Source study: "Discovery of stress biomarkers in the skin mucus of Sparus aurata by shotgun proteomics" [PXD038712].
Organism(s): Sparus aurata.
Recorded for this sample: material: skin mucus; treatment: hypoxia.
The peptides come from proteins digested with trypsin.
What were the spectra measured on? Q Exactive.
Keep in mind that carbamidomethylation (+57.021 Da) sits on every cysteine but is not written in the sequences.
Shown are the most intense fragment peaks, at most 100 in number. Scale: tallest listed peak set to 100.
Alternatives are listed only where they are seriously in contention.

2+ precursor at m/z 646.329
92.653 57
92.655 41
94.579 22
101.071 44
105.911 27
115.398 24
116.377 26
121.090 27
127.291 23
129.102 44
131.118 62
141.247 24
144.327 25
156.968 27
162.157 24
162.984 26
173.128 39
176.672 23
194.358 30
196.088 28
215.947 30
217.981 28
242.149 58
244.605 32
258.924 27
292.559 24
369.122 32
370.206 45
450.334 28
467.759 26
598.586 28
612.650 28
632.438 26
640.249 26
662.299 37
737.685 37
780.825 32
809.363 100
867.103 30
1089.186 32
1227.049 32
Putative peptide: IQQIFGEEAEK
Reliability: high
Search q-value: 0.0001; From protein: AIG1-type G domain-containing protein (A0A671X3N9)
Matched peaks: immonium Q 101.071, y1-H2O 129.102, b2 242.149, b3 370.206, y6 662.299, y7 809.363